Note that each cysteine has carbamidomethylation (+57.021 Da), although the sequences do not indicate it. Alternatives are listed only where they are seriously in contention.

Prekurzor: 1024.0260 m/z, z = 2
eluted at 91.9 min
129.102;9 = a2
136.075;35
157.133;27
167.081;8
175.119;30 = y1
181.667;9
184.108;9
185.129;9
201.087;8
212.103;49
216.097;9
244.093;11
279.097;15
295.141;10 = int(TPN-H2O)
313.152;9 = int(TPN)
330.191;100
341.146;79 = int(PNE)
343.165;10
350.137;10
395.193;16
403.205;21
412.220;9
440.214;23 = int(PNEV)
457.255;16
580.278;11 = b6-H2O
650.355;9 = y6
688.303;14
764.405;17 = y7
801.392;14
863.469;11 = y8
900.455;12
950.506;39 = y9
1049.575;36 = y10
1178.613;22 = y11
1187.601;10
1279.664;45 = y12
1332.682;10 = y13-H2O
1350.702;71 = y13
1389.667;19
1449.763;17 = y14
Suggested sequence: VGTPNEVATEVSVNTAFGVR
Chance of being right: 0.99
Modified residues: none | Molecular formula: C88H143N25O31 | Theoretical neutral mass: 2046.0382 Da | Precursor error: -0.4 ppm | Explained intensity: 50% | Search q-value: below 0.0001 | Organism: Mycobacterium tuberculosis | Precursor neutral mass: 2046.037 Da | Residues the ladder does not order: V1-E6, T15-V19

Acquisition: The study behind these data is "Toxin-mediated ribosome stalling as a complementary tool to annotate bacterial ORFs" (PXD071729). The biological material was derived from Mycobacterium tuberculosis H37Rv. Cleaved with trypsin. Instrument used: Orbitrap Eclipse.